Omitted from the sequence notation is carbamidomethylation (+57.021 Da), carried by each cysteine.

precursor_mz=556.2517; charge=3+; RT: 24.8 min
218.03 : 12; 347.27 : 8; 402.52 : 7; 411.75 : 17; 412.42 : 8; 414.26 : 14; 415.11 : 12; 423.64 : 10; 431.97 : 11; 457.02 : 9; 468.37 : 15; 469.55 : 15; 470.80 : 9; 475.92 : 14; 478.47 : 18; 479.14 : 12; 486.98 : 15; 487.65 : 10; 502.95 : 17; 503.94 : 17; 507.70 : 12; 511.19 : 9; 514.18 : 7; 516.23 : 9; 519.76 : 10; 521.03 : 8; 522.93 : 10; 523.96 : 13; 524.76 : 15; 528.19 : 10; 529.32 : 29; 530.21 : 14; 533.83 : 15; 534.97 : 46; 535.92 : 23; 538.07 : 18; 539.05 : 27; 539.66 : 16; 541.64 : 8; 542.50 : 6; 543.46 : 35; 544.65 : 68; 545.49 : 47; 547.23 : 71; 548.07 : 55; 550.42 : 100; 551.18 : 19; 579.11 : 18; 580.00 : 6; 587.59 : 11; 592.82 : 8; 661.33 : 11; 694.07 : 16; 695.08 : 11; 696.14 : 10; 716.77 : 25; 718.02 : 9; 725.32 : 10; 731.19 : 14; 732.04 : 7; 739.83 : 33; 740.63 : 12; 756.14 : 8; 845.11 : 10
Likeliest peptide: TSYHELNQM(+15.99)AEEAK
Chance of being right: 0.99
Modifications: oxidation on M9 | Chemical formula: C69H107N19O27S | Theoretical neutral mass: 1665.7305 Da | Matched intensity: 22% | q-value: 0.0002
Assignments: y2 218.03; y3 347.27; y7++ 411.75; y5 547.23; precursor-H2O+++ 550.42; b12++ 725.32; y12++ 739.83

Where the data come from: The digestion used trypsin. Peptide fragmentation: CID. Fragment tolerance: 0.5 m/z.